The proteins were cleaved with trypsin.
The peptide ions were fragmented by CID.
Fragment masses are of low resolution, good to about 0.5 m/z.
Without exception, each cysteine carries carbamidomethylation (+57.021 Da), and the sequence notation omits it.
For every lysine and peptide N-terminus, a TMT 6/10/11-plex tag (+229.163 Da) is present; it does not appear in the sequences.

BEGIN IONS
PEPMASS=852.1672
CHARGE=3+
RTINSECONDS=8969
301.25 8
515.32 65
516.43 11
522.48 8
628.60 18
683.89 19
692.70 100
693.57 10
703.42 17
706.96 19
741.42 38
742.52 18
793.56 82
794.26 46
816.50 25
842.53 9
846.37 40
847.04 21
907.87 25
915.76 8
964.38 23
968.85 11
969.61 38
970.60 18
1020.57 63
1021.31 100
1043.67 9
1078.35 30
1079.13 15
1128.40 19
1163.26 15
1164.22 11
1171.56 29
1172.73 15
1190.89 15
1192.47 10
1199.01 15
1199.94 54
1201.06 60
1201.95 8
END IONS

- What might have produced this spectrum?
  AVDLLLDSDQIVQVLGNKR - 0.99

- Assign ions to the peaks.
  301.25 is b1, 515.32 is b3, 516.43 is b3 M+1, 522.48 is y7++, 628.60 is y9++, 692.70 is y10++, 703.42 is y4, 706.96 is b11++, 741.42 is b5, 742.52 is b5 M+1, 793.56 is y12++, 816.50 is y5, 846.37 is p-H2O+++, 907.87 is y14++, 964.38 is y15++, 969.61 is b7, 970.60 is b7 M+1, 1020.57 is y16++, 1043.67 is y7, 1078.35 is y17++, 1171.56 is b9, 1172.73 is b9 M+1, 1190.89 is b18++